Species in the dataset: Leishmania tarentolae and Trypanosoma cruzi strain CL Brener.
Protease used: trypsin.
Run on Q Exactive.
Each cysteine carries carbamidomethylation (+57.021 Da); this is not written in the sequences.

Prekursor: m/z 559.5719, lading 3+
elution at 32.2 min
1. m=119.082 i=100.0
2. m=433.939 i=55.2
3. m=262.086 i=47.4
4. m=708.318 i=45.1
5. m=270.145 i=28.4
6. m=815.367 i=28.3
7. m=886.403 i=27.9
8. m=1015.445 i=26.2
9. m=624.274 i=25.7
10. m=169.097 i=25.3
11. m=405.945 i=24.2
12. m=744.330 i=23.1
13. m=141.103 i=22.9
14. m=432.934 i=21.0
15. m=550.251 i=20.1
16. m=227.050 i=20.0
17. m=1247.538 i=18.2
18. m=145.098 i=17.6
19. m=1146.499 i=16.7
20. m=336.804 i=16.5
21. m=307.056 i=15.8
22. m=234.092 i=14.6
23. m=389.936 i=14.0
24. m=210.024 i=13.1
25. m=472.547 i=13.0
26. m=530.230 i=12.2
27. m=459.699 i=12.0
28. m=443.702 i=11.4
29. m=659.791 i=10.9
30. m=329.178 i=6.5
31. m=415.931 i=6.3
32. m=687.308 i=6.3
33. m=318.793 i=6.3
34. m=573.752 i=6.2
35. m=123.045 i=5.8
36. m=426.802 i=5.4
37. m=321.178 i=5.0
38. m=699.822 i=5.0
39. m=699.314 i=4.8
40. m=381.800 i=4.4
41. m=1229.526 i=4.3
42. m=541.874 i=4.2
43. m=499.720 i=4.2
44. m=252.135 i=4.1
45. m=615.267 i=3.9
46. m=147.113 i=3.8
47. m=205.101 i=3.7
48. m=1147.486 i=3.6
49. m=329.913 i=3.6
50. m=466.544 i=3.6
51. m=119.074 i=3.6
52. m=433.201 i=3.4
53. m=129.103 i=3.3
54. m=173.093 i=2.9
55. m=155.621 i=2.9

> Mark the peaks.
{"129.103": "y1-H2O", "141.103": "internal PA-CO", "145.098": "internal AT-CO", "147.113": "y1", "169.097": "internal PA", "173.093": "internal AT", "234.092": "a2", "252.135": "internal PAT-H2O", "262.086": "b2", "270.145": "internal PAT", "321.178": "y3", "443.702": "y10++", "472.547": "y15+++", "499.720": "y11-NH3++", "530.230": "internal PATME", "550.251": "y6", "573.752": "y12++", "615.267": "y13-H2O++", "624.274": "y13++", "659.791": "y14++", "687.308": "y7", "699.314": "y15-H2O++", "708.318": "y15++", "744.330": "y8", "815.367": "y9", "886.403": "y10", "1015.445": "y11", "1146.499": "y12", "1229.526": "y13-H2O", "1247.538": "y13"}

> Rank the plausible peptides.
1) TCPATMEAAGHGGDSSK	99%